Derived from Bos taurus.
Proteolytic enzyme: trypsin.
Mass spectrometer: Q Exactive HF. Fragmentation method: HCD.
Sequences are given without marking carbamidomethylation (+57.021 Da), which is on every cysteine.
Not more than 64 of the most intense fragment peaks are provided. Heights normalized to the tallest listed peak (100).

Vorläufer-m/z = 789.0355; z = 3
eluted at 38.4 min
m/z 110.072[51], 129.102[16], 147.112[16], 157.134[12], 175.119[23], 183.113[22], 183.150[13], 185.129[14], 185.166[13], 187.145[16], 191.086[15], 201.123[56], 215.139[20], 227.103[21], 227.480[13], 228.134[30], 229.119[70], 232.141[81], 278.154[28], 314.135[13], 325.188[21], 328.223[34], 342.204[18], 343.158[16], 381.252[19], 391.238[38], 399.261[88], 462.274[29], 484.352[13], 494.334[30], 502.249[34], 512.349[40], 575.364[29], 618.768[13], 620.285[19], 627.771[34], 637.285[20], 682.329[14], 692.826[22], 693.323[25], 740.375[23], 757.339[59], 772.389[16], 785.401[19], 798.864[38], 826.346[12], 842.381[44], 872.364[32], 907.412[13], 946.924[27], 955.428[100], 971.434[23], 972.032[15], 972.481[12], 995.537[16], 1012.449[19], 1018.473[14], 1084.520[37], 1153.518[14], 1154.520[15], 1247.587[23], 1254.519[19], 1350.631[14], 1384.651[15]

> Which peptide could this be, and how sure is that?
IDINPESPDHYLVDHCIDGR (almost certain)

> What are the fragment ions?
110.072 [immonium H], 175.119 [y1], 201.123 [a2], 227.103 [internal PE], 228.134 [internal IN], 229.119 [b2], 232.141 [y2], 314.135 [internal PES], 325.188 [internal INP], 342.204 [b3], 343.158 [internal DIN], 620.285 [y5], 692.826 [y11^2], 693.323 [y11^2 13C], 757.339 [y6], 798.864 [y13^2], 842.381 [y14^2], 872.364 [y7], 946.924 [y16-NH3^2], 955.428 [y16^2], 971.434 [y8], 1012.449 [y17^2], 1084.520 [y9], 1247.587 [y10], 1384.651 [y11]

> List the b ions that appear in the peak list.
b2 and b3.

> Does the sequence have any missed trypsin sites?
It has none.